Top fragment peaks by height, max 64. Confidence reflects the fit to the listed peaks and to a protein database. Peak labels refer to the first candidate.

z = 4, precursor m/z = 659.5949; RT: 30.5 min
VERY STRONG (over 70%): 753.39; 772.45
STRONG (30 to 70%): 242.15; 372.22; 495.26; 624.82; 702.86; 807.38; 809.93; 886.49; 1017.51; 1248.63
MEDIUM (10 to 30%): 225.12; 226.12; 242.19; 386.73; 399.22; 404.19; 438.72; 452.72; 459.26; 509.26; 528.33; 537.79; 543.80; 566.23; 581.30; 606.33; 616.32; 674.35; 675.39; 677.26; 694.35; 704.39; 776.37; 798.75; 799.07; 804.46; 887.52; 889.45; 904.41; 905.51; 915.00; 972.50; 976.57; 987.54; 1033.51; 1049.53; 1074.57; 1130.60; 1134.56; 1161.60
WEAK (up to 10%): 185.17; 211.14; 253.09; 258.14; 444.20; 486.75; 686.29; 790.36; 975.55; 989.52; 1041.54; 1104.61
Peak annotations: 372.22 is y(3); 528.33 is y(4); 675.39 is y(5); 772.45 is y(6); 386.73 is y(6)++; 886.49 is y(7); 987.54 is y(8); 1074.57 is y(9); 537.79 is y(9)++; 1161.60 is y(10); 581.30 is y(10)++; 1248.63 is y(11); 624.82 is y(11)++; 674.35 is y(12)++; 702.86 is y(13)++; 753.39 is y(14)++; 809.93 is y(15)++; 915.00 is y(17)++; 798.75 is y(22)+++; 242.15 is b(2); 807.38 is b(7); 404.19 is b(7)++; 452.72 is b(8)++; 1017.51 is b(9); 509.26 is b(9)++; 1130.60 is b(10); 616.32 is b(11)++; 258.14 is y(2)-NH3; 225.12 is b(2)-NH3; 444.20 is b(8)-NH3++; 211.14 is internal PL; 226.12 is internal PQ; 253.09 is internal HD
Putative peptide: LQNAQHDPLLTGVSSSTNPFRPQK, 0.99
Molecular formula: C114H183N35O37; Calculated monoisotopic mass: 2634.3514 Da; Precursor mass error: -0.3 ppm

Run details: Sample origin: Homo sapiens. Conditions of this sample: run type: fraction series; strain: Hep3B; material: cells; health: hepatocellular carcinoma; method: Q Exactive, data-dependent LC-MS/MS; fraction: fraction 12. Fragmented using HCD.